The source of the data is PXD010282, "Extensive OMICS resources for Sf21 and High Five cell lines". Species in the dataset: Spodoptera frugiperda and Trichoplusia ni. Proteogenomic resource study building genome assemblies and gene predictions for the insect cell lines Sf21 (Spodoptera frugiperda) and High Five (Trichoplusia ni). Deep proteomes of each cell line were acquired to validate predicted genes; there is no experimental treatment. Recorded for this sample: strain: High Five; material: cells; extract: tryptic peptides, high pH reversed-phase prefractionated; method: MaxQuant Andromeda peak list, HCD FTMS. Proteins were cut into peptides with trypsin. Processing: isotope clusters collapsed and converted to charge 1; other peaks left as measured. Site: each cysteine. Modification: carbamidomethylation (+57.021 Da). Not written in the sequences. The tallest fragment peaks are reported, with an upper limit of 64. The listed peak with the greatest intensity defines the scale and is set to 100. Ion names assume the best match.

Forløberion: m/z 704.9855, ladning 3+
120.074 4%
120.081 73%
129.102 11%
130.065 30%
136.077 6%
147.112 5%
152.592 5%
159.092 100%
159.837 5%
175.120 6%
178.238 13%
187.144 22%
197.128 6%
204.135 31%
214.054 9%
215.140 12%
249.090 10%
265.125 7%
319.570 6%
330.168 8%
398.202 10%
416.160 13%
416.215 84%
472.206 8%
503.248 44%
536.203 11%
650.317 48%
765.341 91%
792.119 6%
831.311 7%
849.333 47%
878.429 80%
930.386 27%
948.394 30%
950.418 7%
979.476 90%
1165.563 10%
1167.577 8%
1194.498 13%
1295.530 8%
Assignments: 147.112 [y1]; 204.135 [y2]; 416.215 [y4]; 503.248 [y5]; 650.317 [y6]; 765.341 [y7]; 878.429 [y8]; 979.476 [y9]; 1165.563 [y10]; 249.090 [b2]; 536.203 [b5]; 849.333 [b8]; 948.394 [b9]; 129.102 [y1-18]; 398.202 [y4-18]; 472.206 [b5-64]; 930.386 [b9-18]; 187.144 [TL-28 internal]; 197.128 [TL-18 internal]; 215.140 [TL internal]; 330.168 [TLD internal]; 120.081 [imm(F)]; 159.092 [imm(W)]
Sequence: TM(ox)ETGPTDVWTLDFSPDGK
Match confidence: 0.99
Close rivals: none in contention
Formula: C92H137N21O34S
Theoretical neutral mass: 2111.9358 Da
Share of listed intensity explained: 85%
Backbone bonds with an ion: 12 of 18
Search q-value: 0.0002
Neutral mass: 2111.935 Da